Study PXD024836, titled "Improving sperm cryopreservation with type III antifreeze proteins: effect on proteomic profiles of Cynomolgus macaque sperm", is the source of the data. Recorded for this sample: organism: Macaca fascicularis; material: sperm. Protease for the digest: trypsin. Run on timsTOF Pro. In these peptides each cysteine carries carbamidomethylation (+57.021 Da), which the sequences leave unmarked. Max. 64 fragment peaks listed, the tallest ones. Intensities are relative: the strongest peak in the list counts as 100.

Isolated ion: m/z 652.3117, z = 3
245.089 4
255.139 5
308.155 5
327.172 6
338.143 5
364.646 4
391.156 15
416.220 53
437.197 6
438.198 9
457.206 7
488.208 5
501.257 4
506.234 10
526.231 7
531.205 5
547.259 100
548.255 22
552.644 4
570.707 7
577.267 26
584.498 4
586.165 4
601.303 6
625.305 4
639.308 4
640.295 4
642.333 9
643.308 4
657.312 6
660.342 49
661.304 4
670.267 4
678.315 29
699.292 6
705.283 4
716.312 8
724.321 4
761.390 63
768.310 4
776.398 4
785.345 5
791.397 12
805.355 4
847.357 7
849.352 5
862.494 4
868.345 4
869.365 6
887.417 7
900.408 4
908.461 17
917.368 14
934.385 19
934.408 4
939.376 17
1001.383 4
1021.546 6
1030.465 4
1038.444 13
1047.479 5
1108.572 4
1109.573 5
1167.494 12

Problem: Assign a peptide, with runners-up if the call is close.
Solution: FNEPLDMSLFTLMGSPR - very high

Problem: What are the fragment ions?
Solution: 547.259 -> y5; 761.390 -> y7; 416.220 -> y4; 660.342 -> y6; 908.461 -> y8; 391.156 -> b3; 917.368 -> b8-NH3; 642.333 -> y6-H2O; 716.312 -> b6; 847.357 -> b7; 457.206 -> PLDM internal; 699.292 -> b6-NH3; 1021.546 -> y9; 601.303 -> b5; 488.208 -> b4; 255.139 -> y2-NH3; 1047.479 -> b9; 1109.573 -> y10 13C; 245.089 -> b2-NH3; 1030.465 -> b9-NH3; 1108.572 -> y10; 643.308 -> y6-NH3; 934.408 -> b8